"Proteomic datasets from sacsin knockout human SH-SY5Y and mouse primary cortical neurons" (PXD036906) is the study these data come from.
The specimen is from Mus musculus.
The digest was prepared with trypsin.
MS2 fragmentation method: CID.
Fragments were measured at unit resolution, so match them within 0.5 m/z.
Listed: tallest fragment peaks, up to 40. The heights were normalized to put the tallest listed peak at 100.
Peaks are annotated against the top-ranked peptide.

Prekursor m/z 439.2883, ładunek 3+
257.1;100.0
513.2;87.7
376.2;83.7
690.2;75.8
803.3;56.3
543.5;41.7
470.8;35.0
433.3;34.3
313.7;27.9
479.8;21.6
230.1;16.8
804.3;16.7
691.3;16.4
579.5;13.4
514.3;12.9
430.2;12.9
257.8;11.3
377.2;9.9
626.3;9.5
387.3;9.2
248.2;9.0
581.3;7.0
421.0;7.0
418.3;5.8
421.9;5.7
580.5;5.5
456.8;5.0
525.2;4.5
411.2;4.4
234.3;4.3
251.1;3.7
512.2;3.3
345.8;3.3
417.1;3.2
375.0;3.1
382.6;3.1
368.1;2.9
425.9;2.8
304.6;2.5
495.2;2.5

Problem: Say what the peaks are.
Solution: 376.2 -> y_1 +K(tmt); 513.2 -> y_2 +H; 257.1 -> y_2^2+; 626.3 -> y_3 +I; 313.7 -> y_3^2+; 387.3 -> y_4^2+ +F; 430.2 -> b_2 +(tmt)-LS; 690.2 -> b_4 +IF; 345.8 -> b_4^2+; 803.3 -> b_5 +I; 470.8 -> b_6^2+ +H; 495.2 -> y_2-H2O; 525.2 -> b_3-H2O; 433.3 -> p-H2O^3+; 377.2 -> y_1 13C; 514.3 -> y_2 13C; 691.3 -> b_4 13C; 804.3 -> b_5 13C

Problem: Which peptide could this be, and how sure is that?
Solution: (tmt)-LSIFIHK(tmt) [confident, 99%]

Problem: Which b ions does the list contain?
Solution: b2, b4, b5 and b6.

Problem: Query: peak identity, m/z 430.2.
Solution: Ion: b_2. m/z: 430.2. Corresponds to the first 2 residues (LS), charge 1+.